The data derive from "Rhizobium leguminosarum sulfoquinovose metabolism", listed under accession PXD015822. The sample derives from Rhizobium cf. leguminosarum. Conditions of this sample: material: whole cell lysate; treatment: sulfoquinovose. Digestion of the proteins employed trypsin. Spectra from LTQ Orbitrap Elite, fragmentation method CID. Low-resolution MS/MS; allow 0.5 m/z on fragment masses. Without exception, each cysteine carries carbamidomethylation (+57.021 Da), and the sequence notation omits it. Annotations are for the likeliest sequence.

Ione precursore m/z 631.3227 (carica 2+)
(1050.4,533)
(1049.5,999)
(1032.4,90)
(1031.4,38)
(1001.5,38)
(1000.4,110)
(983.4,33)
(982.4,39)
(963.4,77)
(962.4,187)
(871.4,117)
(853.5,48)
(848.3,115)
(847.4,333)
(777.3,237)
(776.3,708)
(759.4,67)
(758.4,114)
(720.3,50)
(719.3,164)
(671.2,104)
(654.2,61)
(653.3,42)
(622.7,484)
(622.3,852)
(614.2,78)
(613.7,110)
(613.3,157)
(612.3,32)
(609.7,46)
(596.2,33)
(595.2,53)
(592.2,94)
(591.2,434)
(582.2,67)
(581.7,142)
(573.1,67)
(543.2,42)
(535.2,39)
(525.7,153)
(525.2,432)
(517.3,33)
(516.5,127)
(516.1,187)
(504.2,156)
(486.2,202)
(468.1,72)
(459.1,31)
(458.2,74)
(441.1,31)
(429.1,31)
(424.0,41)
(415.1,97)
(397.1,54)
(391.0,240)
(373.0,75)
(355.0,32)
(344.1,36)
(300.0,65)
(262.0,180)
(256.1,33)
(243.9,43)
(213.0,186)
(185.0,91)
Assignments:
185.0	a2
213.0	b2
262.0	y2
300.0	b3
373.0	y3-H2O
391.0	y3
397.1	b4-H2O
415.1	b4
458.2	a5
468.1	b5-H2O
486.2	b5
504.2	y4
516.1	y10-H2O(2+)
525.7	y10(2+)
543.2	b6
581.7	y11(2+)
591.2	y5
592.2	y5 isotope
622.3	prec-H2O(2+)
653.3	b7-H2O
654.2	b7-NH3
671.2	b7
719.3	y6
720.3	y6 isotope
758.4	b8
776.3	y7
777.3	y7 isotope
847.4	y8
848.3	y8 isotope
853.5	b9-H2O
871.4	b9
962.4	y9
963.4	y9 isotope
982.4	b10-H2O
1000.4	b10
1001.5	b10 isotope
1031.4	y10-H2O
1032.4	y10-NH3
1049.5	y10
1050.4	y10 isotope
Peptide call: VLSDAGQSLESR [very strong, 99%]
Chemical formula: C51H88N16O21 | Theoretical neutral mass: 1260.6310 Da | Mass error: -0.1 ppm | Matched intensity: 78% | Cleavages seen: 10 of 11 | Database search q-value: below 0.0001 | Neutral mass: 1260.631 Da | Stretches of unproven order: S11-R12